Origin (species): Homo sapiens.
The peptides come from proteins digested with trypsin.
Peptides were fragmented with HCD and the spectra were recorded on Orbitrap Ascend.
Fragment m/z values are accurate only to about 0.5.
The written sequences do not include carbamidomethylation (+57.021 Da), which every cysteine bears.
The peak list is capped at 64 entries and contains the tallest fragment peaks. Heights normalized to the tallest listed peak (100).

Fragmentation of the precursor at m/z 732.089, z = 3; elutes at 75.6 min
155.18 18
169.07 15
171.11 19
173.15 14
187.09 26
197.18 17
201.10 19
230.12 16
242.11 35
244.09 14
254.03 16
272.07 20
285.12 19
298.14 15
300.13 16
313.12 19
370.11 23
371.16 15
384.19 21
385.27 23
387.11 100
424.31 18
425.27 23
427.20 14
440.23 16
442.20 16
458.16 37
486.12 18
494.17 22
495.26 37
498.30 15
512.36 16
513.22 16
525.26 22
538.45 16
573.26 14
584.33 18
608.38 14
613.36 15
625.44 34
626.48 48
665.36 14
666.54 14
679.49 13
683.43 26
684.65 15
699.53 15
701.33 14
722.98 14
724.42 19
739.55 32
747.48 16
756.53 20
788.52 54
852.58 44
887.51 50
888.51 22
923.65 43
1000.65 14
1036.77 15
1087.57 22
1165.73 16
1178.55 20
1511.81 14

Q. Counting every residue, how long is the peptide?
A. The peptide is 21 residues long.

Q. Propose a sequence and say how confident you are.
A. AVAAASLVPVVESLVYLQTQK(+8)
Reliability: near certain, 99%

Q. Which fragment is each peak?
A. 155.18 y1, 171.11 b2, 242.11 b3, 313.12 b4, 384.19 y3 or b5, 440.23 b10^2, 495.26 y4-17, 512.36 y4, 584.33 b7, 608.38 y5-17, 625.44 y5, 665.36 b8-18, 683.43 b8, 747.48 y13-18^2, 756.53 y13^2, 788.52 y6, 887.51 y7, 888.51 y7 M+1, 1000.65 y8, 1087.57 y9, 1511.81 y13

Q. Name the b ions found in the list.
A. b2, b3, b4, b7, b8 and b10.